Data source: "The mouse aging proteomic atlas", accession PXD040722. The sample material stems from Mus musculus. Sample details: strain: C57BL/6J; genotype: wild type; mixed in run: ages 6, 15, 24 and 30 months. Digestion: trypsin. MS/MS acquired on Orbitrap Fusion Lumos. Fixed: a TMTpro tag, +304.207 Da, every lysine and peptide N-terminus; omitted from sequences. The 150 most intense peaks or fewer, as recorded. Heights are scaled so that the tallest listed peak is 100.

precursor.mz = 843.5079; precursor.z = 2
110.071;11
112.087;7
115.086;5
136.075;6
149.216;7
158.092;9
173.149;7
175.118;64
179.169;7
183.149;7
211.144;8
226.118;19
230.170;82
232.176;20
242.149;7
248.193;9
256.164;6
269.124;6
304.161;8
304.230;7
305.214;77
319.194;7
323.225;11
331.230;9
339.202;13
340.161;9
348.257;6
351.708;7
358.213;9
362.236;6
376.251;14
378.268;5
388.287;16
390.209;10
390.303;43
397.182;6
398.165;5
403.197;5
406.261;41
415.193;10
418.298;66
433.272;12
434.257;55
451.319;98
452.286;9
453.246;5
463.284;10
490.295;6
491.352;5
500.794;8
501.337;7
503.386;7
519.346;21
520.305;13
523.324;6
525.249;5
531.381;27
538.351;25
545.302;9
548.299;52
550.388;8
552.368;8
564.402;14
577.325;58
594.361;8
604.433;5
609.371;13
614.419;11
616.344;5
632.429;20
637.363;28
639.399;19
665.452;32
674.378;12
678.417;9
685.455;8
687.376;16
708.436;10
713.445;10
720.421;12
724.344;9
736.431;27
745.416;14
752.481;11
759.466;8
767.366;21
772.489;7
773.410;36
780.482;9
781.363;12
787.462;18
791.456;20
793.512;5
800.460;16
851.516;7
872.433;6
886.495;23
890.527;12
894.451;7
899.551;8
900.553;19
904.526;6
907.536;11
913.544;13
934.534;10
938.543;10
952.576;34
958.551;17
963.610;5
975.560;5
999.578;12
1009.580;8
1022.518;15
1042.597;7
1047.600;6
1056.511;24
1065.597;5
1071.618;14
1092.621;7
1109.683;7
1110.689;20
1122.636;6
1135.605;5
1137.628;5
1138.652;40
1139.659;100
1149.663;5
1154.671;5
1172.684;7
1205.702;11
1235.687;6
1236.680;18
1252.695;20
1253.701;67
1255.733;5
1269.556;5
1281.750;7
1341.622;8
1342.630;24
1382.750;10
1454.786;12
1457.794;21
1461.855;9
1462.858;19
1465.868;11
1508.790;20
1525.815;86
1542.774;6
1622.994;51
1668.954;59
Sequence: TGNPIFLTSK
Reliability: probable, 90%
Theoretical neutral mass: 1685.0009 Da; Backbone bonds with an ion: 9 of 9; From protein: Interleukin-36 gamma (Il36g, Q8R460); Taxon: Mus musculus; Order not fixed by the main ion series: none
Peak labels: 305.214 tag ion, 378.268 a1, 406.261 b1, 451.319 y1, 463.284 b2, 538.351 y2, 577.325 b3, 639.399 y3, 674.378 b4, 752.481 y4, 759.466 a5, 787.462 b5, 899.551 y5, 934.534 b6, 1109.683 y7, 1235.687 b9